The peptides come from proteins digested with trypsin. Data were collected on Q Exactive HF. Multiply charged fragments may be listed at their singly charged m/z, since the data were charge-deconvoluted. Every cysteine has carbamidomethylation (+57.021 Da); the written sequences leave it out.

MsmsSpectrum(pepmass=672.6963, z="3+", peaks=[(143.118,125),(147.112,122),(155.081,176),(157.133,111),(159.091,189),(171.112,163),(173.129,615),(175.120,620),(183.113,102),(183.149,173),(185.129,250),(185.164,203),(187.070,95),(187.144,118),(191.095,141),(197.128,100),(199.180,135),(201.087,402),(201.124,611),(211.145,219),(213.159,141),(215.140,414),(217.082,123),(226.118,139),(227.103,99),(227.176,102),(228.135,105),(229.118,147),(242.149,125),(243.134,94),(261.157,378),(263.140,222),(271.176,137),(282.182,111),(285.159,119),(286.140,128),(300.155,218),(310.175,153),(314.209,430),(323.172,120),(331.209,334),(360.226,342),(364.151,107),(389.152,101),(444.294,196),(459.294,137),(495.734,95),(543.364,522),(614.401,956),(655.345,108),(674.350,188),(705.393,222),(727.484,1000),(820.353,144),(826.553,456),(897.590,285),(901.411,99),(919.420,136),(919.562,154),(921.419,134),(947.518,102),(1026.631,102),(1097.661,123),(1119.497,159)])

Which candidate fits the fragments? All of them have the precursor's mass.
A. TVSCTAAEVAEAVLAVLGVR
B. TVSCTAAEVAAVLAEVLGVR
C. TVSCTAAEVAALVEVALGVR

Choice A, TVSCTAAEVAEAVLAVLGVR.

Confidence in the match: 99%
What each peak is: y7 727.484, y6 614.401, y1 175.120, a2 173.129, b2 201.124, y5 543.364, y8 826.553, int. AE 201.087, y3 331.209, y9 897.590, int. LA 185.129, int. AEV 300.155, int. VL-CO 185.164, y4 444.294, int. VA 171.112, b11 1119.497, int. EV 229.118, b8 820.353, int. VL 213.159, b9 919.420, int. VA-CO 143.118, y11 1097.661, int. LA-CO 157.133, b2-H2O 183.113, y10 1026.631, b9-H2O 901.411